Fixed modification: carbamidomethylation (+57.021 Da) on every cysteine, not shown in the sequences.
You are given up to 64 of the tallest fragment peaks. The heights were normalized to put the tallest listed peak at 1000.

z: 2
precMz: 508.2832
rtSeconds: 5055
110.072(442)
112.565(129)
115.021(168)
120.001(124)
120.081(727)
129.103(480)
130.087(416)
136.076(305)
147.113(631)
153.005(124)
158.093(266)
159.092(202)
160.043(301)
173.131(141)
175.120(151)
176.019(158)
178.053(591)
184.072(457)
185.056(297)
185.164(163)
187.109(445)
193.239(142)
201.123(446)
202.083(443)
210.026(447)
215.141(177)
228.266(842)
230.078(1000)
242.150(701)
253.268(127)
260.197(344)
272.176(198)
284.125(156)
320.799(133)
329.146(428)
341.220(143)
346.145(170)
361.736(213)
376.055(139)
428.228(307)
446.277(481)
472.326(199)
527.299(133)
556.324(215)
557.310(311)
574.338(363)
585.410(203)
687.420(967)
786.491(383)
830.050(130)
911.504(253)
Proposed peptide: NDVIQWLK (confidence 99%)
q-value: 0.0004
Order taken from the database: N1-D2
Annotated peaks:
129.103	y1-H2O
130.087	y1-NH3
147.113	y1
159.092	W immonium
202.083	a2
230.078	b2
260.197	y2
329.146	b3
341.220	internal-VIQ
428.228	internal-IQW
446.277	y3
527.299	internal-VIQW
556.324	y4-H2O
557.310	y4-NH3
574.338	y4
687.420	y5
786.491	y6

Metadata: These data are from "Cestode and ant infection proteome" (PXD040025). Source organism: Temnothorax nylanderi. The digesting enzyme was trypsin. Recorded with HCD fragmentation (instrument: Q Exactive HF).